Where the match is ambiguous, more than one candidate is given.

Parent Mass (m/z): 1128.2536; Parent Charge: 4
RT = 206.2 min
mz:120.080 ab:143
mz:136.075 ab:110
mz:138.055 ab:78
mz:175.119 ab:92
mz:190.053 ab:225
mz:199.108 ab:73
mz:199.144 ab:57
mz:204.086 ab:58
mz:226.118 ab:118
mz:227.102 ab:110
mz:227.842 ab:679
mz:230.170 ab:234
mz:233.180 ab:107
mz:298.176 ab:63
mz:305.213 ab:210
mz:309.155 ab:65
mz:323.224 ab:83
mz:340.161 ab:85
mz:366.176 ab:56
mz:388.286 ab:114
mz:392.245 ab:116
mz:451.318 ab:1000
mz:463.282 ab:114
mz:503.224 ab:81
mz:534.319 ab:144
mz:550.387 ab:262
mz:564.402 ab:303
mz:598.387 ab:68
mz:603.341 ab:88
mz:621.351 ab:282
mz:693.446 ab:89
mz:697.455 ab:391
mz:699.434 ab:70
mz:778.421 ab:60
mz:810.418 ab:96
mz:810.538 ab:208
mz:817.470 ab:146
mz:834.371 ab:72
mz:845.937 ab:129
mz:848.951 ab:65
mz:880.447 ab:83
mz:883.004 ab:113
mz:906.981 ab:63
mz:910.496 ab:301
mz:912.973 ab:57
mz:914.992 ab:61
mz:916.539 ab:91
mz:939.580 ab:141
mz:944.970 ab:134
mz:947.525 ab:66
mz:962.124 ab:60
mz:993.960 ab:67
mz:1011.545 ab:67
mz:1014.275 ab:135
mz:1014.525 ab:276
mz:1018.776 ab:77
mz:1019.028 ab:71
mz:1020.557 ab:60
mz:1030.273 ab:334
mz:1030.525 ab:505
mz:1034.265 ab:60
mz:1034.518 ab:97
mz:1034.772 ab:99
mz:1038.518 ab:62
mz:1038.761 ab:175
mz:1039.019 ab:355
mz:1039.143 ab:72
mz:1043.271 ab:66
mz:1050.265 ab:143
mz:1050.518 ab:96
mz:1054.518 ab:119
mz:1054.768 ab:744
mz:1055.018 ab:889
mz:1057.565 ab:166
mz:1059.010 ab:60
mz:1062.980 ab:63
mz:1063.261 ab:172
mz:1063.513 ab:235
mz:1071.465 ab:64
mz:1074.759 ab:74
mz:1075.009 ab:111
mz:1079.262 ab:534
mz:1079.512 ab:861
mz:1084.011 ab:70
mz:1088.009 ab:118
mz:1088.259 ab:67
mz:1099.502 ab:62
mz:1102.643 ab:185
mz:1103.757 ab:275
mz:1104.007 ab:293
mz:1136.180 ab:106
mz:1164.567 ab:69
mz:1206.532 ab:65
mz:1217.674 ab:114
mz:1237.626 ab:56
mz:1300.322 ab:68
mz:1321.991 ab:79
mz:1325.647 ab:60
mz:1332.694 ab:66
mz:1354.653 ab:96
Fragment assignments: 451.318 -> y1 +K(+304.21), 550.387 -> y2 +V, 697.455 -> y3 +F, 810.538 -> y4 +I, 939.580 -> y5 +E, 1102.643 -> y6 +Y, 1217.674 -> y7 +D, 1332.694 -> y8 +D, 883.004 -> y9(2+) +K(+304.21), 947.525 -> y10(2+) +E, 392.245 -> b1 +(+304.21)-S, 463.282 -> b2 +A, 534.319 -> b3 +A, 621.351 -> b4 +S, 817.470 -> b6 +PV, 916.539 -> b7 +V, 810.418 -> b13(2+), 845.937 -> b14(2+) +A, 993.960 -> b16(2+) +S(+79.97)E, 603.341 -> b4-18, 880.447 -> b15-98(2+), 944.970 -> b16-98(2+), 1103.757 -> prec-98(4+), 120.080 -> F immonium, 136.075 -> Y immonium, 305.213 -> intact tag, 1104.007 -> prec-98(4+) 13C
Proposed peptides:
1) (+304.21)-SAASPVVSSM(+15.99)PERAS(+79.97)ES(+79.97)S(+79.97)S(+79.97)EEK(+304.21)DDYEIFVK(+304.21) 90%
PTMs: a TMTpro tag on the N-terminus, oxidation on M10, phosphorylation on S15, phosphorylation on S17, phosphorylation on S18, phosphorylation on S19, a TMTpro tag on K22 and a TMTpro tag on K30
Formula: C162[13C]21H296N38[15N]6O76P4S
Calculated mass: 4508.9848 Da
Precursor mass error: +0.1 ppm
Share of listed intensity explained: 31%
From protein: Protein SON (SON, P18583)
Protein positions: 1766-1795
Taxon: Homo sapiens
Stretches of unproven order: P5-V6, S8-R13, S15-E16, S17-E20

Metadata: Material from Homo sapiens was analysed. The peptides come from proteins digested with trypsin. Fragmentation mode: HCD.